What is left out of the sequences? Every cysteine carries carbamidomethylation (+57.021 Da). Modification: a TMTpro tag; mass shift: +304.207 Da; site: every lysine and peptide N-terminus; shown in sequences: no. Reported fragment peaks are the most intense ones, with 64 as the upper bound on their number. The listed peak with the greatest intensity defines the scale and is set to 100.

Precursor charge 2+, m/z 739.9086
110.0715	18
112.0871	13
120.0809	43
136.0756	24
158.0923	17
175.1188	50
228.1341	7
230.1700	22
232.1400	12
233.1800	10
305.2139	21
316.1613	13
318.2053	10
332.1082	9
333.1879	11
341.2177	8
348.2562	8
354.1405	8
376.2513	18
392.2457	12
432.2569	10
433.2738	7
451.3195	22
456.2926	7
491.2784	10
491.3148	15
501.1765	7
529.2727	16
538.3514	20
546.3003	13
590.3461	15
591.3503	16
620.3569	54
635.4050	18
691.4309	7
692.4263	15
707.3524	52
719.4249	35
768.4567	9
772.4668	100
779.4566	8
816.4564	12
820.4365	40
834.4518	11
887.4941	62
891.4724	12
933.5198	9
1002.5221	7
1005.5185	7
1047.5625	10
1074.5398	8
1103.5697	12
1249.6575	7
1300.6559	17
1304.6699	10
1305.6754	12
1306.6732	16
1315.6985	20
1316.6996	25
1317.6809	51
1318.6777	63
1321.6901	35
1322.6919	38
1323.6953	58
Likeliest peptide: ATDDLINVTGR
Conf.: confident
Modifications: only the fixed ones
Formula: C56[13C]7H108N16[15N]2O22
Monoisotopic mass: 1477.8061 Da
Backbone bonds with an ion: 10 of 10
Source protein: Lariat debranching enzyme (DBR1, Q9UK59)
Protein's organism: Homo sapiens
Observed mass: 1477.803 Da
What each peak is:
175.12 → y1
232.14 → y2
333.19 → y3
432.26 → y4
546.30 → y5
772.47 → y7
887.49 → y8
1002.52 → y9
1103.57 → y10
376.25 → b1
707.35 → b4
820.44 → b5
933.52 → b6
1047.56 → b7
158.09 → y1-NH3
316.16 → y3-NH3
529.27 → y5-NH3
348.26 → a1
332.11 → int(TDD)
341.22 → int(LIN)
112.09 → imm. R-NH3
305.21 → intact tag

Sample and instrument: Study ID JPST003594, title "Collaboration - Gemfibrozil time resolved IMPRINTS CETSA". Organism: Homo sapiens. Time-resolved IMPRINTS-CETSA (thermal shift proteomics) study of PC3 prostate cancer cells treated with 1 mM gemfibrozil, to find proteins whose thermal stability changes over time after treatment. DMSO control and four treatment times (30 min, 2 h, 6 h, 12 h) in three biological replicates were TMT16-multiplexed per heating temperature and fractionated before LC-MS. Sample details: strain: PC3; fraction: 5. Cleaved with trypsin. Acquired on Q Exactive with HCD.